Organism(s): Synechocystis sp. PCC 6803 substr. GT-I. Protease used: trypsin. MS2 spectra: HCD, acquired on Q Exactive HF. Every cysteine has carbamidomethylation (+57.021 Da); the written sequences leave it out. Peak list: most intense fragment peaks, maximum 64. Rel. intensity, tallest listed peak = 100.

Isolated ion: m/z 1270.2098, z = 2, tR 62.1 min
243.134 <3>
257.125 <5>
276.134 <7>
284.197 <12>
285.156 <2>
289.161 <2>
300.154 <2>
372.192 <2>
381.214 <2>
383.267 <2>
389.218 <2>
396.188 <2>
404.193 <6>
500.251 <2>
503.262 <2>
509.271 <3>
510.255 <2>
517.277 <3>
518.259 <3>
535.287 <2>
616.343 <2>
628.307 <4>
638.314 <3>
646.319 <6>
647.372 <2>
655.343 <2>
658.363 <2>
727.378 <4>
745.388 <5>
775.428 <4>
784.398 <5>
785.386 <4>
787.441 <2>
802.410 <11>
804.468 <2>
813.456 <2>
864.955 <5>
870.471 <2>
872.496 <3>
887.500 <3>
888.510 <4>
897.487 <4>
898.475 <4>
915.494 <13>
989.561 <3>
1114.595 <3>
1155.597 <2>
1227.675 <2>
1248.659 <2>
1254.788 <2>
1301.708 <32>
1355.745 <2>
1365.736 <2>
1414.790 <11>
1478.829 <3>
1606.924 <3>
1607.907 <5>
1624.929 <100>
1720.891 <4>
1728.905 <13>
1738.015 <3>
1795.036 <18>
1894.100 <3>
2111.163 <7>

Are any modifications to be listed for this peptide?
No, none.

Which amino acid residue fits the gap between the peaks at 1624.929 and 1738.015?
The match is leucine or isoleucine (L/I): gap 113.086, residue mass 113.084.

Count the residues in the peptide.
Length: 23 residues.

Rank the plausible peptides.
ELFQQVGIPILPSQTIQNTTALK
ID confidence: confident, 99%

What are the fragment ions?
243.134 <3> [b2]
257.125 <5> [internal QQ]
276.134 <7> [internal FQ]
284.197 <12> [unknown]
285.156 <2> [internal QVG]
289.161 <2> [unknown]
300.154 <2> [unknown]
372.192 <2> [b3-H2O]
381.214 <2> [unknown]
383.267 <2> [unknown]
389.218 <2> [internal LFQ]
396.188 <2> [unknown]
404.193 <6> [internal FQQ]
500.251 <2> [b4-H2O]
503.262 <2> [internal FQQV]
509.271 <3> [unknown]
510.255 <2> [unknown]
517.277 <3> [internal LFQQ]
518.259 <3> [b4]
535.287 <2> [unknown]
616.343 <2> [unknown]
628.307 <4> [b5-H2O]
638.314 <3> [unknown]
646.319 <6> [b5]
647.372 <2> [y6]
655.343 <2> [internal PSQTIQ]
658.363 <2> [unknown]
727.378 <4> [b6-H2O]
745.388 <5> [b6]
775.428 <4> [y7]
784.398 <5> [b7-H2O]
785.386 <4> [b7-NH3]
787.441 <2> [unknown]
802.410 <11> [b7]
804.468 <2> [unknown]
813.456 <2> [unknown]
864.955 <5> [unknown]
870.471 <2> [unknown]
872.496 <3> [unknown]
887.500 <3> [a8]
888.510 <4> [y8]
897.487 <4> [b8-H2O]
898.475 <4> [b8-NH3]
915.494 <13> [b8]
989.561 <3> [y9]
1114.595 <3> [unknown]
1155.597 <2> [unknown]
1227.675 <2> [unknown]
1248.659 <2> [unknown]
1254.788 <2> [unknown]
1301.708 <32> [y12]
1355.745 <2> [unknown]
1365.736 <2> [unknown]
1414.790 <11> [y13]
1478.829 <3> [unknown]
1606.924 <3> [y15-H2O]
1607.907 <5> [y15-NH3]
1624.929 <100> [y15]
1720.891 <4> [unknown]
1728.905 <13> [unknown]
1738.015 <3> [y16]
1795.036 <18> [y17]
1894.100 <3> [y18]
2111.163 <7> [unknown]

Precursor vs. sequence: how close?
The calculated m/z comes out at 1270.2101, for an error of -0.3 ppm.